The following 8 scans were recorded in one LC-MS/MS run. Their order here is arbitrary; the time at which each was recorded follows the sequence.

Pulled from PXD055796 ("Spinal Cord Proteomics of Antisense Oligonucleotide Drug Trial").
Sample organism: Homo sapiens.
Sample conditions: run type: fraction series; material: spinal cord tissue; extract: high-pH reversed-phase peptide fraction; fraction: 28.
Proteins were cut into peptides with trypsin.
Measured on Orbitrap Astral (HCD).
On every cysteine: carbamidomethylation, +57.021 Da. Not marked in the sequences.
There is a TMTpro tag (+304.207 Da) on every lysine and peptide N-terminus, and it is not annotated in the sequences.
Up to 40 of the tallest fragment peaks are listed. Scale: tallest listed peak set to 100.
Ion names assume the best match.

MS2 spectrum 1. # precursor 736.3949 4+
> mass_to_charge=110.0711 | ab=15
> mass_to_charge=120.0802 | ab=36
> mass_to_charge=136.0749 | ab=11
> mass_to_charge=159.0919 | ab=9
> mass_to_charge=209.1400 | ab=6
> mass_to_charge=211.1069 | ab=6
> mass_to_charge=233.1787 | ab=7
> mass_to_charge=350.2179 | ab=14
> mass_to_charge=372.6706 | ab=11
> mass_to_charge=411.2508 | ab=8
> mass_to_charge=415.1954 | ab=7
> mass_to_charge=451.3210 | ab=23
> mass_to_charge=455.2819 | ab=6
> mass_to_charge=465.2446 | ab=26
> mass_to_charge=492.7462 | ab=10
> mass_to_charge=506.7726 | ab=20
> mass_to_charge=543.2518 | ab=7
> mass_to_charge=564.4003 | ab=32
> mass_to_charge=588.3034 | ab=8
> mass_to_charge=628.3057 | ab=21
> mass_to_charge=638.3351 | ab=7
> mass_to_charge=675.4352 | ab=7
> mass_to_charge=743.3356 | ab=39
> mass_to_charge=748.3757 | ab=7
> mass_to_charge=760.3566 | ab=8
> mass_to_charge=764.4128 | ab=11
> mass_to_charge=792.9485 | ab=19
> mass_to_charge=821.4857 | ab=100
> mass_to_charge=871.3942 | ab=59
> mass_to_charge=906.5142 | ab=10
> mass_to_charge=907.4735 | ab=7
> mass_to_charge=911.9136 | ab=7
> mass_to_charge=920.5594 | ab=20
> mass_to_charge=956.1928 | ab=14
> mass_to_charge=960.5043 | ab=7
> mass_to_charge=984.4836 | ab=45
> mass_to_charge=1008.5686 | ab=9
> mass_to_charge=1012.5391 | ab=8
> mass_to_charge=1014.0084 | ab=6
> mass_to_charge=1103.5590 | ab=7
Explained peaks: 110.0711 Imm-H, 120.0802 Imm-F, 136.0749 Imm-Y, 159.0919 Imm-W, 350.2179 LHV internal, 411.2508 y4++, 415.1954 WDL internal, 451.3210 y1, 465.2446 b1, 564.4003 y2, 628.3057 b2, 743.3356 b3, 792.9485 y10++, 821.4857 y4, 871.3942 b4, 906.5142 y12++, 920.5594 y5, 984.4836 b5
Match: CYDQLFVQWDLLHVPCLK
Match confidence: firm
Next best: none
tR = 15.1 min

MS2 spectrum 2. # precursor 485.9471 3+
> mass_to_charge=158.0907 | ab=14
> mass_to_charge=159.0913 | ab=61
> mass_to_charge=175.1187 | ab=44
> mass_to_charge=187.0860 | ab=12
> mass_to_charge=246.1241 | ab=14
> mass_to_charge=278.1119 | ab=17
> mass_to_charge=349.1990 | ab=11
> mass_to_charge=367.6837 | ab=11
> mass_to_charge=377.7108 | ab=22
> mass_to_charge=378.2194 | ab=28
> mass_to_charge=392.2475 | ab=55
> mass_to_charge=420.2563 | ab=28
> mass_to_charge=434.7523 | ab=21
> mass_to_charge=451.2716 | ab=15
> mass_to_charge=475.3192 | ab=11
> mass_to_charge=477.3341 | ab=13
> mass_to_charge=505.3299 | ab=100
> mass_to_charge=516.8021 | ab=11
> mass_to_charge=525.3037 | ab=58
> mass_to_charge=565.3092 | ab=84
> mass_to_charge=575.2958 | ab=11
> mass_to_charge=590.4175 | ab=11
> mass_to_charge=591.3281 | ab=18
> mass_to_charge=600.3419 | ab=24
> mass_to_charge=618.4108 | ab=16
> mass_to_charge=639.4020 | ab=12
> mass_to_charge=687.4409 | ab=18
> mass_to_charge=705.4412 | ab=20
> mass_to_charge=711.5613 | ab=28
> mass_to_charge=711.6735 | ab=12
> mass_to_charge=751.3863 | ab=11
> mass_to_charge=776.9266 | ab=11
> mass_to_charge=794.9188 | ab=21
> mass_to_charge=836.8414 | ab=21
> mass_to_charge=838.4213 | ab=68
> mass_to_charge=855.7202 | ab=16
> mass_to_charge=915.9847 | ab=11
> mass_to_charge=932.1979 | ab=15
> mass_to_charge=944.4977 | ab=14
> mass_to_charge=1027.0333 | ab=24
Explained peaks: 158.0907 y1-NH3, 159.0913 Imm-W, 175.1187 y1, 278.1119 NY internal, 367.6837 y5-NH3++, 392.2475 b1, 451.2716 y3, 477.3341 a2, 505.3299 b2, 565.3092 y4, 590.4175 a3, 618.4108 b3, 687.4409 b4-H2O, 705.4412 b4, 751.3863 y5, 838.4213 y6
Match: SLISWNYLR
Match confidence: firm
Next best: none
tR = 10.8 min

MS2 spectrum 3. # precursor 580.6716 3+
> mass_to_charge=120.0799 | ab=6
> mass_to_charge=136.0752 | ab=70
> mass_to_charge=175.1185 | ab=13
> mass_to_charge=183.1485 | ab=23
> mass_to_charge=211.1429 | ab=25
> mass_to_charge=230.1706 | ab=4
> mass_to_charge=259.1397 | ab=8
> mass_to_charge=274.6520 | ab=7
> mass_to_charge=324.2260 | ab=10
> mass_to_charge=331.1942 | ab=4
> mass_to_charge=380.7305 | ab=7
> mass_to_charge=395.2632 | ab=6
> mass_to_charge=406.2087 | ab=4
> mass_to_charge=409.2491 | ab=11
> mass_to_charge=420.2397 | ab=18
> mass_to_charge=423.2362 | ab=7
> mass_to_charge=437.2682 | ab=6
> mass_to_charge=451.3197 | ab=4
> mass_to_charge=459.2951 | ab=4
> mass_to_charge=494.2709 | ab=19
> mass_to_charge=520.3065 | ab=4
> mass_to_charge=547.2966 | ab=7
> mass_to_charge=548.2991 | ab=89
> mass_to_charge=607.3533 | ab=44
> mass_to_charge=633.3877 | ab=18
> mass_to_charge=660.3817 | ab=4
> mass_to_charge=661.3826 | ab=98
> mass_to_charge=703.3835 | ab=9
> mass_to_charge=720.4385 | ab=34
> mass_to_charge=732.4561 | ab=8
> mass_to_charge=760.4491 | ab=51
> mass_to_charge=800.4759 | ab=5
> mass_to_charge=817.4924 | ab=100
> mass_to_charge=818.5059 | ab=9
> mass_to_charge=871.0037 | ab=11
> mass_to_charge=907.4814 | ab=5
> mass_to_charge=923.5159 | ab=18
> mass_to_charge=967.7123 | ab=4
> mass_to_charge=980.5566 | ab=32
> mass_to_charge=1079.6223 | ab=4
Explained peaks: 120.0799 Imm-F, 136.0752 Imm-Y, 175.1185 y1, 183.1485 PL-CO internal, 211.1429 PL internal, 259.1397 y2-NH3, 324.2260 PLL internal, 395.2632 PLLA internal, 406.2087 y3-NH3, 409.2491 y7++, 420.2397 b1, 423.2362 y3, 494.2709 y4, 520.3065 a2, 548.2991 b2, 607.3533 y5, 633.3877 a3, 661.3826 b3, 720.4385 y6, 732.4561 a4, 760.4491 b4, 817.4924 y7, 923.5159 b5, 980.5566 y8, 1079.6223 y9
Match: DQLVYPLLAFTR
Match confidence: firm
Next best: none
tR = 14.3 min

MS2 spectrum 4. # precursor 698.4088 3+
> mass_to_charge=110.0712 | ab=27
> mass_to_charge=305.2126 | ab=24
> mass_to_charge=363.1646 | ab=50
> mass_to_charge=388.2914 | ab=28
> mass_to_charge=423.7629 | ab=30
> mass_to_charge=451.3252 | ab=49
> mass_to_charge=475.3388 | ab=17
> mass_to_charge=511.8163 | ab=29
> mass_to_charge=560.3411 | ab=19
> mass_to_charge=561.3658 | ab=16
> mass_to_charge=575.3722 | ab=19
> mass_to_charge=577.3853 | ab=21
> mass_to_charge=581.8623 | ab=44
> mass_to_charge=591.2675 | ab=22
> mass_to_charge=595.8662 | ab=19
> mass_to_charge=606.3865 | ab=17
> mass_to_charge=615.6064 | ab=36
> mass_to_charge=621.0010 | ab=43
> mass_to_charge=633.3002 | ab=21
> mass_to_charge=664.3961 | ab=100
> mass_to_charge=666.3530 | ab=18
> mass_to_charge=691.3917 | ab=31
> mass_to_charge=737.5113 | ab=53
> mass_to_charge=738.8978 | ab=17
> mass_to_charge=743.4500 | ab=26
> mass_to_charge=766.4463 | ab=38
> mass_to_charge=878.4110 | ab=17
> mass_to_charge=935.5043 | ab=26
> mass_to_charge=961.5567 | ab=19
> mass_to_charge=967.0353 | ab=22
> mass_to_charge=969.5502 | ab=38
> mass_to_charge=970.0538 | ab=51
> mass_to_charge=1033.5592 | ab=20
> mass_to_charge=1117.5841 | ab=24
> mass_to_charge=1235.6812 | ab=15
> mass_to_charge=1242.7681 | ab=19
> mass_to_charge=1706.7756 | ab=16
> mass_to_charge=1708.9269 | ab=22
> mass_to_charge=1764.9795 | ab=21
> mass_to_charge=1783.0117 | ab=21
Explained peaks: 110.0712 Imm-H, 305.2126 cleaved tag, 451.3252 y1, 511.8163 b4++, 560.3411 b5++, 595.8662 b6++, 664.3961 b7++, 737.5113 b1, 766.4463 y3
Match: KPMGPAHWEK
Match confidence: firm
Next best: none
tR = 3.4 min

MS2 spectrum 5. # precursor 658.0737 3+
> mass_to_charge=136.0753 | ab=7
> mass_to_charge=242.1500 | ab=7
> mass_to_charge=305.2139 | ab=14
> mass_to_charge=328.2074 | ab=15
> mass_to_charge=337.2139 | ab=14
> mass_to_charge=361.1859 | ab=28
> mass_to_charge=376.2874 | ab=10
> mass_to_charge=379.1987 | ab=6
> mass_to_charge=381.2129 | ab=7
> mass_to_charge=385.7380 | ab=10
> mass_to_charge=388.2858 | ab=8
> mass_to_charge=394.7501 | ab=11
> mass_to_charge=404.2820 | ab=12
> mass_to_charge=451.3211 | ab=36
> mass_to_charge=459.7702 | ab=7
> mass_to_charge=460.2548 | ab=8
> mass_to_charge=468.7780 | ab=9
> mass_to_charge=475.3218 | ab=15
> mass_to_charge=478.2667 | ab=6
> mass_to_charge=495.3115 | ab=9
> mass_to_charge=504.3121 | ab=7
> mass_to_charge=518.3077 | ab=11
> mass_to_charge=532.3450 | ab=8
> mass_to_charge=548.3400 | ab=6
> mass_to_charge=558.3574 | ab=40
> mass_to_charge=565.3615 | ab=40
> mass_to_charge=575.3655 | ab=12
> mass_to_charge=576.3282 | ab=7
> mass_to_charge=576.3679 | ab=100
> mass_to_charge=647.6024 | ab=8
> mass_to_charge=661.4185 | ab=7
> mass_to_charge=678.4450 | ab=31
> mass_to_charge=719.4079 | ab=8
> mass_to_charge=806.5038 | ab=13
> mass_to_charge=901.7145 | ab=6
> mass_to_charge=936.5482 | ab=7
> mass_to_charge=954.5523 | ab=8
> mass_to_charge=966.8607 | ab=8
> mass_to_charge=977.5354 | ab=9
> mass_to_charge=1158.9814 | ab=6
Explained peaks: 242.1500 LQ internal, 305.2139 cleaved tag, 376.2874 a1, 379.1987 PPPS internal, 381.2129 PPSV internal, 404.2820 b1, 451.3211 y1, 475.3218 b2, 478.2667 PPPSV internal, 548.3400 y2-NH3, 558.3574 b3-H2O, 565.3615 y2, 576.3679 b3, 661.4185 y3-NH3, 678.4450 y3, 806.5038 y4, 936.5482 b7-H2O, 954.5523 b7
Match: VATPPPSVLQLNK
Match confidence: firm
Next best: none
tR = 9.5 min

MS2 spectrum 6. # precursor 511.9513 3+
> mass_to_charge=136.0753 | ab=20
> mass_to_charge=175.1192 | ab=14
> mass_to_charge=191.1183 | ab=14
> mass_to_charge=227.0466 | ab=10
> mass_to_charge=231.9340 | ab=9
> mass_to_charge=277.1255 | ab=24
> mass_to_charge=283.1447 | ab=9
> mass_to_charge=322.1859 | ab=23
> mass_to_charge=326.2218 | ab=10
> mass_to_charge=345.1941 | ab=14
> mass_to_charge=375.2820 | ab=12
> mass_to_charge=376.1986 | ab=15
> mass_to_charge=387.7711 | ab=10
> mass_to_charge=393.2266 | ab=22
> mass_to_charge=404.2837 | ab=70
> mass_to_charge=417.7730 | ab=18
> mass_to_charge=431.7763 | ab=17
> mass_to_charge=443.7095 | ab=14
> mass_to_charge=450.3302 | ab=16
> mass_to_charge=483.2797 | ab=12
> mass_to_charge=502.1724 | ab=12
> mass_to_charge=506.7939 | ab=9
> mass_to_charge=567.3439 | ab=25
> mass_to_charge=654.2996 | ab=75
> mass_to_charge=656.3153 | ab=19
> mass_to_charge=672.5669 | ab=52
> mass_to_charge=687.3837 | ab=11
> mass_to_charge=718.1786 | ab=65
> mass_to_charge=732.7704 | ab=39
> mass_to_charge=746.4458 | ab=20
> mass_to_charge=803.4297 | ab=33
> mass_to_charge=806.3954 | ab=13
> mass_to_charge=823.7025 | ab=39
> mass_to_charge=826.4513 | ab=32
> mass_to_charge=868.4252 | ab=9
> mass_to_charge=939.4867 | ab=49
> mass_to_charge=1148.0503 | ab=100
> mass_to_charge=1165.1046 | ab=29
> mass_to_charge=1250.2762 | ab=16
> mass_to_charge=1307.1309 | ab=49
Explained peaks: 136.0753 Imm-Y, 175.1192 y1, 322.1859 y2, 376.1986 y3-NH3, 393.2266 y3, 404.2837 b1, 567.3439 b2, 654.2996 y5, 868.4252 y7
Match: VYVTLTCAFR
Match confidence: firm
Next best: none
tR = 10.3 min

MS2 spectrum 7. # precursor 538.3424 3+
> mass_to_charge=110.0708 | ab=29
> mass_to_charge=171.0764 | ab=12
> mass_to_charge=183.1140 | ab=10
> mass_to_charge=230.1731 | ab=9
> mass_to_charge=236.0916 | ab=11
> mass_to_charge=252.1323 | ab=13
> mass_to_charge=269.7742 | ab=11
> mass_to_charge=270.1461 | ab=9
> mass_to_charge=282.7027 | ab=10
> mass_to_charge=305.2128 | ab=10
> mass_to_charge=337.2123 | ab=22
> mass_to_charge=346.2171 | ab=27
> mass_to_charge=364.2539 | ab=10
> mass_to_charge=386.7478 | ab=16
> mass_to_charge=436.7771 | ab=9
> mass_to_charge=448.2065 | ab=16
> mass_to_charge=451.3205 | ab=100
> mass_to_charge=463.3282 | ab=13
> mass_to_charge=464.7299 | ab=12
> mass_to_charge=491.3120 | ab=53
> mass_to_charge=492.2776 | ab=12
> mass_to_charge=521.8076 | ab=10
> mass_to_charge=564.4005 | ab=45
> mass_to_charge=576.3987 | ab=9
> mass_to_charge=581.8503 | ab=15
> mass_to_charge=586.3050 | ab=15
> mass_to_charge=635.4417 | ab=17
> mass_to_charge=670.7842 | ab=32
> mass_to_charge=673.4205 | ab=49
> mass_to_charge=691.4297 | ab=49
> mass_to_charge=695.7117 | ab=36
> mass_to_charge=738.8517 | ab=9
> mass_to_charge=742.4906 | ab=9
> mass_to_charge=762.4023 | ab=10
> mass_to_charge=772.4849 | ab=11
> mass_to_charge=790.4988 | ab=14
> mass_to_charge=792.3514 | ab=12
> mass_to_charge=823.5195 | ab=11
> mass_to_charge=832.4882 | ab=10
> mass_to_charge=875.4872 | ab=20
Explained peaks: 282.7027 y2++, 305.2128 cleaved tag, 337.2123 y7+++, 364.2539 a1, 451.3205 y1, 463.3282 a2, 491.3120 b2, 564.4005 y2, 576.3987 a3, 635.4417 y3, 673.4205 b4-H2O, 691.4297 b4, 772.4849 b5-H2O, 790.4988 b5, 823.5195 y5
Match: SVISVTSALK
Match confidence: firm
Next best: none
tR = 8.9 min

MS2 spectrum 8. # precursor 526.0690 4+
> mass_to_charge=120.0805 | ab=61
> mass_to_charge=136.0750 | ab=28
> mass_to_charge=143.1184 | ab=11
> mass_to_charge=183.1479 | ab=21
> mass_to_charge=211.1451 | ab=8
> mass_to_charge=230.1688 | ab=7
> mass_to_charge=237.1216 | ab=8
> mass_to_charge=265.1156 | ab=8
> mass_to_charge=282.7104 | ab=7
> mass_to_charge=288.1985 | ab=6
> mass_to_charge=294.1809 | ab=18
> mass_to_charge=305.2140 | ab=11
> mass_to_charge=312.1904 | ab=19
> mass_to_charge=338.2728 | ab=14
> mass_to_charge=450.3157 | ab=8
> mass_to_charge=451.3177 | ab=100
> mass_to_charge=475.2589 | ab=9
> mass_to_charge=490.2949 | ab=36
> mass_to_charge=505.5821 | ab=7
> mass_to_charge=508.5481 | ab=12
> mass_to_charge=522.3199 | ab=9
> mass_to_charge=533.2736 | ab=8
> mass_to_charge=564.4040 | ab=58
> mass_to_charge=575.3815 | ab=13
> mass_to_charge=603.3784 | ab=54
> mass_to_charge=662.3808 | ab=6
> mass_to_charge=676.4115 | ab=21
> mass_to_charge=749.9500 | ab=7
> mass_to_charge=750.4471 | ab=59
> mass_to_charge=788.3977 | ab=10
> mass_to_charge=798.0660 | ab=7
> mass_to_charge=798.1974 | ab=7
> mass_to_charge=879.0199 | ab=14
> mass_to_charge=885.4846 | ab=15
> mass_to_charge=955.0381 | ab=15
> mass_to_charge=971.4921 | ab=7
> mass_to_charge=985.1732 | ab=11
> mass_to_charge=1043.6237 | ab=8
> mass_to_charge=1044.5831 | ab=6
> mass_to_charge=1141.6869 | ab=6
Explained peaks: 120.0805 Imm-F, 136.0750 Imm-Y, 183.1479 PI-CO internal, 211.1451 PI internal, 294.1809 PIT-H2O internal, 305.2140 cleaved tag, 312.1904 PIT internal, 451.3177 y1, 475.2589 PITY internal, 490.2949 b2, 564.4040 y2, 575.3815 a3, 603.3784 b3, 676.4115 y9++, 749.9500 y10++, 750.4471 b4, 1043.6237 b7-H2O, 1141.6869 y7
Match: QGIFPITYVDVIK
Match confidence: firm
Next best: none
tR = 14.5 min